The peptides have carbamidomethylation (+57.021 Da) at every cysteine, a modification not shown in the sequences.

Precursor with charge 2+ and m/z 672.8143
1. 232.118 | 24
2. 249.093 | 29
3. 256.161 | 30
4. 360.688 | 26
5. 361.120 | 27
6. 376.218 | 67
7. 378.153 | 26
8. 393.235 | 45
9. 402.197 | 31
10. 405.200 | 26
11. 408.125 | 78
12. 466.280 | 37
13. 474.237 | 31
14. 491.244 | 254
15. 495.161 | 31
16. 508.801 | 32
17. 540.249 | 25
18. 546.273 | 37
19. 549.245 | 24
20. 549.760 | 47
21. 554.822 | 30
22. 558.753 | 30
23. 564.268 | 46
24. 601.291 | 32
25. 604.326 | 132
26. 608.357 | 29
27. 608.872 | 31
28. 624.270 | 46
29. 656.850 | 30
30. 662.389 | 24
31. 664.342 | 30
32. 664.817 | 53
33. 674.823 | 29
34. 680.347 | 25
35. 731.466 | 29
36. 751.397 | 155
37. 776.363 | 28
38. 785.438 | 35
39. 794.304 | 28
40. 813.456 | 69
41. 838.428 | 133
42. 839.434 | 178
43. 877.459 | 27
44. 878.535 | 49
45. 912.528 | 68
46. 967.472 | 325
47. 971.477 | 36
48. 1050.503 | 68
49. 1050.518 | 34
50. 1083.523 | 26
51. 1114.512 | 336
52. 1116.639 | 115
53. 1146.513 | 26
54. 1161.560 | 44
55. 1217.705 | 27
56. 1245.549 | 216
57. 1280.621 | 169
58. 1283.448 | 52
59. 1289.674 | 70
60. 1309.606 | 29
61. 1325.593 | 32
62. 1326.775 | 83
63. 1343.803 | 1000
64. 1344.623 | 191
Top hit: VMM(+15.99)ESFIDTQK
Conf.: 90%
Other contenders: VM(+15.99)MESFIDTQK (5%)
Theoretical neutral mass: 1343.6101 Da; Mass error: +2.9 ppm; Protein's organism: Mus musculus; Observed mass: 1343.614 Da
Peaks accounted for, taking the likeliest candidate:
1. 232.118 | 24 "unknown"
2. 249.093 | 29 "unknown"
3. 256.161 | 30 "unknown"
4. 360.688 | 26 "unknown"
5. 361.120 | 27 "unknown"
6. 376.218 | 67 "y3"
7. 378.153 | 26 "b3"
8. 393.235 | 45 "unknown"
9. 402.197 | 31 "unknown"
10. 405.200 | 26 "unknown"
11. 408.125 | 78 "int. MM(+15.99)E"
12. 466.280 | 37 "unknown"
13. 474.237 | 31 "unknown"
14. 491.244 | 254 "y4"
15. 495.161 | 31 "unknown"
16. 508.801 | 32 "unknown"
17. 540.249 | 25 "unknown"
18. 546.273 | 37 "unknown"
19. 549.245 | 24 "y9-NH3++"
20. 549.760 | 47 "unknown"
21. 554.822 | 30 "unknown"
22. 558.753 | 30 "unknown"
23. 564.268 | 46 "unknown"
24. 601.291 | 32 "unknown"
25. 604.326 | 132 "y5"
26. 608.357 | 29 "unknown"
27. 608.872 | 31 "unknown"
28. 624.270 | 46 "unknown"
29. 656.850 | 30 "unknown"
30. 662.389 | 24 "unknown"
31. 664.342 | 30 "unknown"
32. 664.817 | 53 "unknown"
33. 674.823 | 29 "unknown"
34. 680.347 | 25 "unknown"
35. 731.466 | 29 "unknown"
36. 751.397 | 155 "y6"
37. 776.363 | 28 "unknown"
38. 785.438 | 35 "unknown"
39. 794.304 | 28 "unknown"
40. 813.456 | 69 "unknown"
41. 838.428 | 133 "y7"
42. 839.434 | 178 "unknown"
43. 877.459 | 27 "unknown"
44. 878.535 | 49 "unknown"
45. 912.528 | 68 "unknown"
46. 967.472 | 325 "y8"
47. 971.477 | 36 "unknown"
48. 1050.503 | 68 "y9-CH4SO"
49. 1050.518 | 34 "unknown"
50. 1083.523 | 26 "unknown"
51. 1114.512 | 336 "y9"
52. 1116.639 | 115 "unknown"
53. 1146.513 | 26 "unknown"
54. 1161.560 | 44 "unknown"
55. 1217.705 | 27 "unknown"
56. 1245.549 | 216 "y10"
57. 1280.621 | 169 "unknown"
58. 1283.448 | 52 "unknown"
59. 1289.674 | 70 "unknown"
60. 1309.606 | 29 "unknown"
61. 1325.593 | 32 "unknown"
62. 1326.775 | 83 "unknown"
63. 1343.803 | 1000 "unknown"
64. 1344.623 | 191 "parent"

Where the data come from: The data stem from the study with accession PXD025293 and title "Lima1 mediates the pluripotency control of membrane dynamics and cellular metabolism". In terms of species, the sample is from Mus musculus. Proteolysis: trypsin. The measurements were made on timsTOF Pro. The peak lists were processed by MaxQuant, which moves fragments of known charge to their 1+ m/z.